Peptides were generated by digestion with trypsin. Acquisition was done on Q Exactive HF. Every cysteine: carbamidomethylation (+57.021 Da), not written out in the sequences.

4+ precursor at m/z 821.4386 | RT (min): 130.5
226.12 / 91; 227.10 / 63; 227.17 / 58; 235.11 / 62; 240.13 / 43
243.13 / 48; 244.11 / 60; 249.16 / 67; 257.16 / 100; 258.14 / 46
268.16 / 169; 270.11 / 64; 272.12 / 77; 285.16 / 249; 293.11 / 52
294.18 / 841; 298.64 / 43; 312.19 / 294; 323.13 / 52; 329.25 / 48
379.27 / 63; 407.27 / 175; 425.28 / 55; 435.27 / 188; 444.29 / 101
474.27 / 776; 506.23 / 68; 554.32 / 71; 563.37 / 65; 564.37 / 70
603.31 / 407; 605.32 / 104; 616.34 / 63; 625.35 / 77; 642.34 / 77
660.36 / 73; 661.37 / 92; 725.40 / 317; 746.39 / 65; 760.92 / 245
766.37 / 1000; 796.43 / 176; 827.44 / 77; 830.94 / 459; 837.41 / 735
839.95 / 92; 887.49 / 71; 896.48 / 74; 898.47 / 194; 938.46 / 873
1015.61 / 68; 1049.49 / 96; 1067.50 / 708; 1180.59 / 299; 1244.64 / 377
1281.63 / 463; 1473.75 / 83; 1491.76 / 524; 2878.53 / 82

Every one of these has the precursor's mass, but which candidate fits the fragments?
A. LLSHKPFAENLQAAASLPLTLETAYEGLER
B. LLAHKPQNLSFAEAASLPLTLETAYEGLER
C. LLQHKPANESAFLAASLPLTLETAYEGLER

B, i.e. LLAHKPQNLSFAEAASLPLTLETAYEGLER. The counts of b and y ions that match are 16 for A, 20 for B and 16 for C.

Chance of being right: 99%
Marked peaks:
226.12 → int(PQ)
227.17 → b2
235.11 → int(SF)
243.13 → int(LE)
272.12 → int(AEA)
293.11 → int(YE)
294.18 → int(PLT-H2O)
312.19 → int(PLT)
425.28 → int(LPLT)
435.27 → b4
474.27 → y4
554.32 → int(PLTLE)
563.37 → b5
603.31 → y5
625.35 → b11^2
725.40 → b13^2
746.39 → y13^2
760.92 → b14^2
766.37 → y6
796.43 → b15^2
830.94 → b16-H2O^2
837.41 → y7
839.95 → b16^2
887.49 → b17-H2O^2
896.48 → b17^2
938.46 → y8
1015.61 → b9
1049.49 → y9-H2O
1067.50 → y9
1180.59 → y10
1281.63 → y11
1473.75 → y13-H2O
1491.76 → y13